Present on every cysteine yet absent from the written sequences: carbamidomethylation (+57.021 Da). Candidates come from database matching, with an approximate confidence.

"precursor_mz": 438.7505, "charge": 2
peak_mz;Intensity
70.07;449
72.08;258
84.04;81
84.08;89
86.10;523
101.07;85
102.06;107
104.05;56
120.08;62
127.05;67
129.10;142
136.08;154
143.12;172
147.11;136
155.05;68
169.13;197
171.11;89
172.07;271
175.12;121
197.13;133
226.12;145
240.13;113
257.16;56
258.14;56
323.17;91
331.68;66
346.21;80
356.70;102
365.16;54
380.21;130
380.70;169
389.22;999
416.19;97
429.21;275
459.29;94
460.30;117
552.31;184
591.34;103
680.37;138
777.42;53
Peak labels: y6++ (389.22); L/I immonium (86.10); P immonium (70.07); V immonium (72.08); a2 (169.13); y4 (552.31); y6-NH3++ (380.70); Y immonium (136.08); PQ internal (226.12); y5 (680.37); b2 (197.13); y6-H2O++ (380.21); y1 (175.12); Q immonium (101.07); Q-NH3 immonium (84.04); y5-H2O++ (331.68); y6 (777.42)
Candidate sequences:
1. VPQTYLR | 95%
PTMs: none | Elemental formula: C40H65N11O11 | Precursor error: -0.1 ppm | Share of listed intensity explained: 61% | Backbone bonds with an ion: 4 of 6 | Protein match: Large ribosomal subunit protein bL21m (PSYICH_LOCUS1884, A0A9P0G8A8) | Organism: Psylliodes chrysocephalus | Measured neutral mass: 875.486 Da | Order not fixed by the main ion series: T4-L6

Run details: Organism: Psylliodes chrysocephalus. Sample conditions: material: whole body, adult females (pool of 4). The peptides come from proteins digested with trypsin. Spectra were recorded on Q Exactive using HCD fragmentation.